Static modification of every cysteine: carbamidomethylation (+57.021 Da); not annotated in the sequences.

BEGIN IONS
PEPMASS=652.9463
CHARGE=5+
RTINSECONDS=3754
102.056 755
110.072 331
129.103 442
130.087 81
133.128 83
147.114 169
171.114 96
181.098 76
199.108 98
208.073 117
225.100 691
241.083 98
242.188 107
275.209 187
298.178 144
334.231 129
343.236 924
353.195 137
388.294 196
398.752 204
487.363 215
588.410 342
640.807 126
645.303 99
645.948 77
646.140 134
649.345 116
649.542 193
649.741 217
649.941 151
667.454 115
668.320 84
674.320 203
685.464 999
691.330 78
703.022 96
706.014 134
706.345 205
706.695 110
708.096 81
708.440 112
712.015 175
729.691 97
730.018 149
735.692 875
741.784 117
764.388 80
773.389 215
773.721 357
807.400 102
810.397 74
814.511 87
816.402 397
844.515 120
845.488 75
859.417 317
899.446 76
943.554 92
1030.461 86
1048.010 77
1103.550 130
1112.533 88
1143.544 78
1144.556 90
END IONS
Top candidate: SHKNVADDYIHTAACLHSLALEEPTVIKK - 99%
Molecular formula: C143H230N40O45S
Theoretical neutral mass: 3259.6659 Da
Precursor error: +8.9 ppm
Intensity explained: 81%
Backbone bonds with an ion: 18 of 28
Protein's organism: Homo sapiens
Precursor neutral mass: 3259.695 Da
Fragment annotation: E immonium 102.06, H immonium 110.07, y1-H2O 129.10, y1-NH3 130.09, y1 147.11, int. VA 171.11, int. PT-H2O 181.10, int. PT 199.11, b2 225.10, int. IK 242.19, y2 275.21, int. PTV 298.18, y6-H2O^2 334.23, y6^2 343.24, b3 353.20, y3 388.29, y7-H2O^2 398.75, y4 487.36, y5 588.41, b11^2 640.81, b17^3 645.30, prec-H2O^5 649.35, prec-NH3^5 649.54, prec-NH3^5 iso1 649.74, prec-NH3^5 iso2 649.94, y6-H2O 667.45, b18^3 674.32, y6 685.46, b12^2 691.33, b19^3 712.02, b20^3 735.69, b21^3 773.39, b21^3 iso1 773.72, y7 814.51, b22^3 816.40, b23^3 859.42, y8 943.55, b9 1030.46, b10 1143.54, b10 iso1 1144.56

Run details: Species of origin: Homo sapiens. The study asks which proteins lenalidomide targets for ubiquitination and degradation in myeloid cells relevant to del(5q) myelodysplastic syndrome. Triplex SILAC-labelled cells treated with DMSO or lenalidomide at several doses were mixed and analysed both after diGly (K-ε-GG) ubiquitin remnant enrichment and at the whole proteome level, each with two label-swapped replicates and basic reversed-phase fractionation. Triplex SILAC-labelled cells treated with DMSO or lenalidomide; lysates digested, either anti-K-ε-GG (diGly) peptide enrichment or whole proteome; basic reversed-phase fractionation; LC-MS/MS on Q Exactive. The sample: extract: whole proteome; method: triplex SILAC (light/medium/heavy), basic reversed-phase fractionation, Q Exactive; silac mix: light DMSO, medium lenalidomide 1 uM, heavy lenalidomide 10 uM; fraction: 16. The protease used was trypsin. Fragmentation technique: HCD.